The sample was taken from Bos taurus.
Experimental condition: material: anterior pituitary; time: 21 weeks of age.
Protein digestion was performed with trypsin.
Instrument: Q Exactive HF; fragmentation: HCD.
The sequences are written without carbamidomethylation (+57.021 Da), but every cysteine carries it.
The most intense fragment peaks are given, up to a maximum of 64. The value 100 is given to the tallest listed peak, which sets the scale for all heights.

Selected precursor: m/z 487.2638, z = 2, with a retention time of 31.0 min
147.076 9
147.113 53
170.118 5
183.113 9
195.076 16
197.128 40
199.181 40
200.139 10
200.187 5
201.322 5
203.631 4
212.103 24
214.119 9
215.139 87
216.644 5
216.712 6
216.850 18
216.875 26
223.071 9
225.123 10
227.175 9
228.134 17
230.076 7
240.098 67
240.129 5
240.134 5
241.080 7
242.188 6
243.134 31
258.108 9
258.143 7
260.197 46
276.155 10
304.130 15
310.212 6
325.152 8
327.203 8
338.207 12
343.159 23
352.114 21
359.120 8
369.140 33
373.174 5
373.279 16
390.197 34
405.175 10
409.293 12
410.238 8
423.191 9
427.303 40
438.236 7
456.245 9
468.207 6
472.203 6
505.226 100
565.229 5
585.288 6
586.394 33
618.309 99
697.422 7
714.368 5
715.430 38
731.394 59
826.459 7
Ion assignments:
y1	147.113
y2	276.155
y3	390.197
y4	505.226
y5	618.309
y6	731.394
b2	243.134
y2-H2O	258.143
y3-NH3	373.174
y6-NH3	714.368
y7-H2O	826.459
b2-H2O	225.123
b3-H2O	338.207
a2	215.139
int. LL-CO	199.181
int. LL	227.175
int. DN	230.076
int. IDN	343.159
int. DNE	359.120
int. LIDN	456.245
int. IDNE	472.203
First choice: ELLIDNEK 0.99
Modifications: none
Chemical formula: C42H72N10O16
Calculated monoisotopic mass: 972.5128 Da
Share of listed intensity explained: 49%
Bonds covered: 6 of 7
Organism: Bos taurus
Observed mass: 972.513 Da
Order not fixed by the main ion series: E1-L2